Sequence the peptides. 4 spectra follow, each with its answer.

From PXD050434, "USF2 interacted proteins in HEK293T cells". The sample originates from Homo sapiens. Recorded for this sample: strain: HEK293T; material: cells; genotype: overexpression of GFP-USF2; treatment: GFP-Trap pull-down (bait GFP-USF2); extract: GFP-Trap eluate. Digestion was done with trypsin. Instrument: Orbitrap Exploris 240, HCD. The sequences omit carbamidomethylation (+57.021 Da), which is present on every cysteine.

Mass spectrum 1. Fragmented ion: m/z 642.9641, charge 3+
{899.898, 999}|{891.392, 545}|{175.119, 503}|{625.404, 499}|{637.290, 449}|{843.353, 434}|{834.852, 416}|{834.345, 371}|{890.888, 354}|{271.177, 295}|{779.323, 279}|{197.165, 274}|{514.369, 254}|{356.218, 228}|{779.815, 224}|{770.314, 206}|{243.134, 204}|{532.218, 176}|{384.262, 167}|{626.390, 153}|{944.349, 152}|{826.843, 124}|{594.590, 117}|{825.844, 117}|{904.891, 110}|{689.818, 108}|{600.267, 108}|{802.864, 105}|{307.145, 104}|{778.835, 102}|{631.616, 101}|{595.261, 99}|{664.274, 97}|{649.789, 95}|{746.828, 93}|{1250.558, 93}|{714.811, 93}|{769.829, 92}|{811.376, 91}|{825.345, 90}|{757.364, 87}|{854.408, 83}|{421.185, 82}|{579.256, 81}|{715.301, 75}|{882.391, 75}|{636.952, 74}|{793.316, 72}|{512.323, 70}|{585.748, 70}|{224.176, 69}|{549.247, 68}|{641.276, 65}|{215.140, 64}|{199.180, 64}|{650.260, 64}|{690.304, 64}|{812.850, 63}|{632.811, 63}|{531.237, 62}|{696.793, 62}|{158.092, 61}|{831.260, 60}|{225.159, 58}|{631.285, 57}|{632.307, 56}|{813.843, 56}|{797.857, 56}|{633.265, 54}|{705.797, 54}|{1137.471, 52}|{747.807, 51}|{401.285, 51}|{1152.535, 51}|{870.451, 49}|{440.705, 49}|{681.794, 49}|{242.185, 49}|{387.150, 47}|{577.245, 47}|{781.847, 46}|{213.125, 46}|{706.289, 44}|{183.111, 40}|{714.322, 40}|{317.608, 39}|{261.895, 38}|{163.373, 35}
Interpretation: KLEEEQIILEDQNCK + a calcium ion in place of two protons (+37.947 Da) (site open)
Chance of being right: 0.90
Peak identities: 215.140 is internal-LE-CO | 224.176 is b2-H2O | 225.159 is b2-NH3 | 242.185 is b2 | 243.134 is internal-LE | 307.145 is y2 | 387.150 is internal-EEQ | 421.185 is y3 | 531.237 is y4-H2O | 532.218 is y4-NH3 | 549.247 is y4 | 577.245 is y9-NH3 2+ | 600.267 is y14 3+ | 632.307 is b10 2+ | 632.811 is b10 2+ M+1 | 636.952 is precursor-H2O 3+ | 637.290 is precursor-NH3 3+ | 641.276 is y10-NH3 2+ | 649.789 is y10 2+ | 664.274 is y5 | 689.818 is b11 2+ | 705.797 is y11-NH3 2+ | 714.322 is y11 2+ | 757.364 is b6 | 769.829 is y12-H2O 2+ | 770.314 is y12-NH3 2+ | 778.835 is y12 2+ | 831.260 is y6 | 834.345 is y13-H2O 2+ | 834.852 is y13-NH3 2+ | 843.353 is y13 2+ | 870.451 is b7 | 882.391 is b14-NH3 2+ | 890.888 is b14 2+ | 891.392 is y14-NH3 2+ | 899.898 is y14 2+ | 944.349 is y7

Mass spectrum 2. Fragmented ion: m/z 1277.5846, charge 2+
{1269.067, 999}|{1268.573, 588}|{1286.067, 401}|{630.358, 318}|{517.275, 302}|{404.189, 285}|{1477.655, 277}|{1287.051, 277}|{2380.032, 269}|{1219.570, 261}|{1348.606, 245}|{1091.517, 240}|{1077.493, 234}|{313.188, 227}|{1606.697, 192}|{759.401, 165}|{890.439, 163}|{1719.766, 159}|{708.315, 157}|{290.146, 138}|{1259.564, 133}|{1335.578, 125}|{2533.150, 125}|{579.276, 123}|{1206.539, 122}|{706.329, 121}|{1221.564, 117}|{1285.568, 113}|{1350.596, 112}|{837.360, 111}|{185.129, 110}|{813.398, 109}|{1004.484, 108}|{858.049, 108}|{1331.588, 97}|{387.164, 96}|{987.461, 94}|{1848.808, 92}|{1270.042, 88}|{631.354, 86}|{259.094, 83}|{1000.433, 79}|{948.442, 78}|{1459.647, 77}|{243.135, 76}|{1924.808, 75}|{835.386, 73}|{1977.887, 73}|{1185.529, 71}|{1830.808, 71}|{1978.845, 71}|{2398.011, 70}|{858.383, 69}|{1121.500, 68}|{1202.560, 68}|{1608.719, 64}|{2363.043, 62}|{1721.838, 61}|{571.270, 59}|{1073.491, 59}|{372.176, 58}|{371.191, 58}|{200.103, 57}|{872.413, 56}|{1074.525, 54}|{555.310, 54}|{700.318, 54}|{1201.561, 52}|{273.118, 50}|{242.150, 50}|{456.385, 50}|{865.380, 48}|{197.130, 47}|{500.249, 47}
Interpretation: IAQLEEELEEEQSNMELLNDR + a sodium ion in place of a proton (+21.982 Da) (site open)
Chance of being right: 0.90
Peak identities: 185.129 is b2 | 200.103 is internal-AQ | 242.150 is internal-QL | 243.135 is internal-EL | 259.094 is internal-EE | 273.118 is y2-NH3 | 290.146 is y2 | 313.188 is b3 | 372.176 is internal-EEL | 387.164 is y3-NH3 | 404.189 is y3 | 500.249 is y4-NH3 | 517.275 is y4 | 630.358 is y5 | 706.329 is b6 | 759.401 is y6 | 835.386 is b7 | 872.413 is y7-H2O | 890.439 is y7 | 987.461 is y8-NH3 | 1004.484 is y8 | 1073.491 is y9-H2O | 1077.493 is b9 | 1091.517 is y9 | 1121.500 is y18 2+ | 1185.529 is y19 2+ | 1201.561 is y10-H2O | 1202.560 is y10-NH3 | 1206.539 is b10 | 1219.570 is y10 | 1268.573 is precursor-H2O 2+ | 1269.067 is precursor-NH3 2+ | 1331.588 is y11-NH3 | 1335.578 is b11 | 1348.606 is y11 | 1459.647 is y12-H2O | 1477.655 is y12 | 1606.697 is y13 | 1719.766 is y14 | 1830.808 is y15-H2O | 1848.808 is y15 | 1924.808 is b16 | 1977.887 is y16 | 2363.043 is b20-NH3 | 2380.032 is b20

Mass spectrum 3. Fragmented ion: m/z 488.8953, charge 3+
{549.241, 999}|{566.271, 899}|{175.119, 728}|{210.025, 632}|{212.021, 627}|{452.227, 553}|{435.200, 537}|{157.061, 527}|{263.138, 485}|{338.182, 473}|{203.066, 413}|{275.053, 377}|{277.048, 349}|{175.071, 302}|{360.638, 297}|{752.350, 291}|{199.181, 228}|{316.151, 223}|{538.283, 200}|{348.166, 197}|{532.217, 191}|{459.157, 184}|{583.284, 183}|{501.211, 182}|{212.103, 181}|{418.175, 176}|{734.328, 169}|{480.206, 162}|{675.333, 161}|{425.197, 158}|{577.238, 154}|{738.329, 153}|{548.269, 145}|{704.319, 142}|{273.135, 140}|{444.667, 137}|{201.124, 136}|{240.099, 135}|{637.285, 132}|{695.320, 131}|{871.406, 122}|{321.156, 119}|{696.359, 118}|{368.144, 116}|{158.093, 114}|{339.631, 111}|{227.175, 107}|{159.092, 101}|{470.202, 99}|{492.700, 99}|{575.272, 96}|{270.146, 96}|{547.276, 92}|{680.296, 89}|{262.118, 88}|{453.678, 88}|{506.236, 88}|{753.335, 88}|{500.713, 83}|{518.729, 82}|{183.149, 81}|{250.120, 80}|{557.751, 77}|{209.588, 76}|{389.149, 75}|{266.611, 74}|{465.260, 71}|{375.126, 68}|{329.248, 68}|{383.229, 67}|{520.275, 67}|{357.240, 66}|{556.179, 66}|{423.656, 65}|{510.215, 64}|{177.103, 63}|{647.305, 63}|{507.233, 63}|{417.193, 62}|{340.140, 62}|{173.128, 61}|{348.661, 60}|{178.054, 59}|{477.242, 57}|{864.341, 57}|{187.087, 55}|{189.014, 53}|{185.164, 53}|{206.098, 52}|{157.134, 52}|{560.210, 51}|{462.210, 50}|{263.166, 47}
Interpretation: SDLLLEGFNNYR plus an aluminium ion in place of three protons (+23.958 Da), site not determined
Chance of being right: 0.90
Peak identities: 158.093 is y1-NH3 | 175.071 is a2 | 175.119 is y1 | 203.066 is b2 | 316.151 is b3 | 321.156 is y2-NH3 | 338.182 is y2 | 348.661 is y5-NH3 2+ | 435.200 is y3-NH3 | 452.227 is y3 | 453.678 is y7-NH3 2+ | 510.215 is y8-NH3 2+ | 518.729 is y8 2+ | 549.241 is y4-NH3 | 566.271 is y4 | 575.272 is y9 2+ | 695.320 is b6 | 734.328 is b7-H2O | 752.350 is b7 | 753.335 is y6-NH3

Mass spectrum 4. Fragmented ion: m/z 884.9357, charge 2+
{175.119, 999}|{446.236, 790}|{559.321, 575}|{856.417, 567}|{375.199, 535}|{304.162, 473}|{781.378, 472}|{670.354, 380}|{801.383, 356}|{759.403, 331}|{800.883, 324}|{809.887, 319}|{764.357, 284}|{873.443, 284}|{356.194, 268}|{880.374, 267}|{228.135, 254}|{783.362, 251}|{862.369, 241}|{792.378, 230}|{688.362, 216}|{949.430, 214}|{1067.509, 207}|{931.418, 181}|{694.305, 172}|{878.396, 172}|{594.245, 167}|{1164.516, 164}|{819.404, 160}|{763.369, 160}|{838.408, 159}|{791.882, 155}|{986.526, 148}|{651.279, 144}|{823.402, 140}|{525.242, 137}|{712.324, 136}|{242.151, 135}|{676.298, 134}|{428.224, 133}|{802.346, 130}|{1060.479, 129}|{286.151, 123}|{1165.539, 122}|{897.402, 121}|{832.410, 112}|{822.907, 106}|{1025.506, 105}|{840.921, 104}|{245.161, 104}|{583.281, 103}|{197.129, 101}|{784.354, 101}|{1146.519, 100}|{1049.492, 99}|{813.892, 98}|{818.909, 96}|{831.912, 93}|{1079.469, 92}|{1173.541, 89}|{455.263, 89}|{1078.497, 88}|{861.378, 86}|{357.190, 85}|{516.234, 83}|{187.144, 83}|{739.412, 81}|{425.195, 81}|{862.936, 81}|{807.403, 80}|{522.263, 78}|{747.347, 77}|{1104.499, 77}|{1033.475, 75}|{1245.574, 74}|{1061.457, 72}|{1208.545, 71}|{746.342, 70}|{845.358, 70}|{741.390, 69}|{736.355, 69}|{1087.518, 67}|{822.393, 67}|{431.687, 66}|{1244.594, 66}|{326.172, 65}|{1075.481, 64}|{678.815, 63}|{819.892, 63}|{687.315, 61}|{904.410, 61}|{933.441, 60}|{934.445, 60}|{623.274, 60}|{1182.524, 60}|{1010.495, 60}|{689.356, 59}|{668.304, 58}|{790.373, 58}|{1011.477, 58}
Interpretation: TTLQVDTLNAELAAER with an aluminium ion in place of three protons (+23.958 Da); the site is not settled
Chance of being right: 0.90
Peak identities: 175.119 is y1 | 286.151 is y2-H2O | 304.162 is y2 | 357.190 is y3-H2O | 375.199 is y3 | 428.224 is y4-H2O | 446.236 is y4 | 559.321 is y5 | 694.305 is y6-H2O | 712.324 is y6 | 783.362 is y7 | 880.374 is y8-NH3 | 897.402 is y8 | 986.526 is b9 | 1010.495 is y9 | 1208.545 is y11-H2O